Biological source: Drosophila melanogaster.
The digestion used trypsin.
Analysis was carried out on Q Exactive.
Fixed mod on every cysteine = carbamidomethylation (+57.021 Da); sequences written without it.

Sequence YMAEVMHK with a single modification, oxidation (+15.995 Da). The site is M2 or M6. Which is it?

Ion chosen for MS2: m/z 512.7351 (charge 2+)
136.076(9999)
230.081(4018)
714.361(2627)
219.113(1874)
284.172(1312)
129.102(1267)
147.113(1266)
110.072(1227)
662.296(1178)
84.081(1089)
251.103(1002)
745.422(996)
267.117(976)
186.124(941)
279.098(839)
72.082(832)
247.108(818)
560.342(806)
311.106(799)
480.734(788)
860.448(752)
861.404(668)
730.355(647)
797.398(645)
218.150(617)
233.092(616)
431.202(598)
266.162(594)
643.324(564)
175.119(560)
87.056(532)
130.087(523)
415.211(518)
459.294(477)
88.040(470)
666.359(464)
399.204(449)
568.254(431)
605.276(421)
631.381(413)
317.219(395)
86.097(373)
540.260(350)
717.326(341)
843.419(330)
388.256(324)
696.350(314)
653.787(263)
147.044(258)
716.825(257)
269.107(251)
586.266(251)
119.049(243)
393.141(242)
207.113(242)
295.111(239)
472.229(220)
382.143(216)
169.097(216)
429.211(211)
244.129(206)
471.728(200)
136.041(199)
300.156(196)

M2 bears the modification, and the peptide is YM(ox)AEVMHK. The site that agrees with b2 at 311.106, y5 at 643.324 and y6 at 714.361 is M2 and not M6.

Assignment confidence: firm
Peak identities: immonium V = 72.082; immonium K-NH3 = 84.081; immonium H = 110.072; y1-H2O = 129.102; y1-NH3 = 130.087; immonium Y = 136.076; y1 = 147.113; b2-CH4SO = 247.108; y2-H2O = 266.162; internal MH = 269.107; y2 = 284.172; internal AEV = 300.156; b2 = 311.106; b3 = 382.143; y7-CH4SO 2+ = 399.204; y3 = 415.211; y7 2+ = 431.202; prec-CH4SO 2+ = 480.734; y5 = 643.324; y6-H2O = 696.350; y6 = 714.361; y7-CH4SO = 797.398; y7 = 861.404